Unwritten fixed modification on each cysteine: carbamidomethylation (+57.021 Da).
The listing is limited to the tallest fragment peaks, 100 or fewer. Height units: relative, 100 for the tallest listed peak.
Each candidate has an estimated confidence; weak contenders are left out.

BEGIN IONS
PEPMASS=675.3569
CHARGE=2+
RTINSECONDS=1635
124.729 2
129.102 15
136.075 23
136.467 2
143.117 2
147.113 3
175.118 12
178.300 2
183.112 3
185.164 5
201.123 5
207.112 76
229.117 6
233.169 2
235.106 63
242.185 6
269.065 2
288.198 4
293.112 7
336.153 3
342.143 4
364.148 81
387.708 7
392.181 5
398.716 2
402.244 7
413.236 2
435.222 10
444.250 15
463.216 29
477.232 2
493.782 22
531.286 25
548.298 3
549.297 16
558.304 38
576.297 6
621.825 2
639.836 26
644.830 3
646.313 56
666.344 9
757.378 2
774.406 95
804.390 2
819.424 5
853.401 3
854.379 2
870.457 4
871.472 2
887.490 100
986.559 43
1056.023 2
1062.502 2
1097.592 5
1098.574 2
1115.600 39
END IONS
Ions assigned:
ion	m/z
y1 +R	175.118
y2 +L	288.198
y3 +N	402.244
y4 +E	531.286
y5 +D	646.313
y6 +K	774.406
y6++	387.708
y7 +L	887.490
y7++	444.250
y8 +V	986.559
y8++	493.782
y9 +E	1115.600
y9++	558.304
y10++ +Y	639.836
b2 +AY	235.106
b3 +E	364.148
b4 +V	463.216
b5 +L	576.297
b7 +KD	819.424
b9 +EN	1062.502
y6-NH3	757.378
y7-NH3	870.457
y9-H2O	1097.592
y9-NH3	1098.574
y9-H2O++	549.297
a2	207.112
a3	336.153
a4	435.222
parent-H2O++	666.344
int EV-CO	201.123
int EV	229.117
int LK	242.185
int YE	293.112
int YEV	392.181
imm Y	136.075
Hits: {"AYEVLKDENLR": "confident"}
Calculated mass: 1348.6987 Da
Intensity explained: 93%
Bond coverage: 10 of 10
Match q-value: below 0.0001
Source protein: DnaJ homolog subfamily C member 10 (dnj-27, Q9XWE1)
Protein positions: 68-78
Protein's organism: Caenorhabditis elegans
Neutral mass: 1348.699 Da
Order taken from the database: none

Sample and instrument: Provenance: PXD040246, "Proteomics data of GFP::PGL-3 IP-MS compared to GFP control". The sample was prepared from Caenorhabditis elegans. The sample: material: embryos; treatment: heat stress (26 °C); extract: GFP-Trap immunoprecipitation. Protease for the digest: trypsin. Instrument = Orbitrap Exploris 480; fragmentation = HCD.